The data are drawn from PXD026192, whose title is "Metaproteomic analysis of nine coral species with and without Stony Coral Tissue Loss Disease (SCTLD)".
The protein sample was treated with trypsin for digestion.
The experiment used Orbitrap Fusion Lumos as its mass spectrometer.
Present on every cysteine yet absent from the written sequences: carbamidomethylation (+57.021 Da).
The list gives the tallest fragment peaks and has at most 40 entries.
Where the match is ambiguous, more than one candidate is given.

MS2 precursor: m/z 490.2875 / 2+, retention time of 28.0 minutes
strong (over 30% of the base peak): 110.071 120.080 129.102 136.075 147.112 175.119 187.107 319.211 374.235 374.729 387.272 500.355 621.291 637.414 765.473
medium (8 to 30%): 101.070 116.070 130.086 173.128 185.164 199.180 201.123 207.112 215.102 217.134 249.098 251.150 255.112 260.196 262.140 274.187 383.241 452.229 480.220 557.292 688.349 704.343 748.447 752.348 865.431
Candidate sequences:
- DVQHLIVR (confidence 0.50)
- DVQHIIVR (confidence 0.50)
The sequence fits with Ile and with Leu.
Precursor neutral mass: 978.560 Da
Ions assigned for the leading candidate:
101.070 immonium Q
110.071 immonium H
175.119 y1
187.107 a2
215.102 b2
251.150 internal HL
274.187 y2
319.211 y5 2+
374.729 y6-NH3 2+
383.241 y6 2+
387.272 y3
480.220 b4
500.355 y4
637.414 y5
748.447 y6-NH3
765.473 y6